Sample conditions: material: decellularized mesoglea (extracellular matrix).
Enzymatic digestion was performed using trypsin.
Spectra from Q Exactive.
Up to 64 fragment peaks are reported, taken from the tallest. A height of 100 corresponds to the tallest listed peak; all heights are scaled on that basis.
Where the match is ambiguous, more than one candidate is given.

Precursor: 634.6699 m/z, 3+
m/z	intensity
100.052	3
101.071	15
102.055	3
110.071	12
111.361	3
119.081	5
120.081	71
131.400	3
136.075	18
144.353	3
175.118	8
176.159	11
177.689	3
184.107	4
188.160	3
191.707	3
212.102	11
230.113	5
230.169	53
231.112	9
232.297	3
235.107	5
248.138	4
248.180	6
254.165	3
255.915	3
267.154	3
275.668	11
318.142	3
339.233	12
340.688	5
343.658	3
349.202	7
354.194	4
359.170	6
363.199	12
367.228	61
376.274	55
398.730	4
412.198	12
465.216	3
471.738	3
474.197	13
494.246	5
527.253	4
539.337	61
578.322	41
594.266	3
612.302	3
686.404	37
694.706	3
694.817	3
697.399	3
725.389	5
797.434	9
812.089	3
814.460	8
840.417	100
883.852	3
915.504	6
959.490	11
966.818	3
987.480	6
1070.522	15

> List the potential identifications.
* [TMT6plex]-HPNFDFTQFYK[TMT6plex], secure, 99%

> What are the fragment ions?
imm. Q 101.071
imm. H 110.071
imm. F 120.081
imm. Y 136.075
internal PN-CO 184.107
internal PN 212.102
internal TQ 230.113
whole tag 230.169
a1 339.233
b4-H2O++ 354.194
internal PNF 359.170
b4++ 363.199
b1 367.228
y1 376.274
b5-NH3++ 412.198
internal PNFD 474.197
b6++ 494.246
y2 539.337
b3 578.322
y3 686.404
a4 697.399
b4 725.389
y4-NH3 797.434
y4 814.460
b5 840.417
y5 915.504
a6 959.490
b6 987.480
b7-H2O 1070.522

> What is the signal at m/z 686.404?
At m/z 686.404: y3, corresponding to the last 3 residues (FYK), charge 1+.

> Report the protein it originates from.
Alanine--glyoxylate aminotransferase (NEMVEDRAFT_v1g170730, A7SHM7), residues 357 to 367.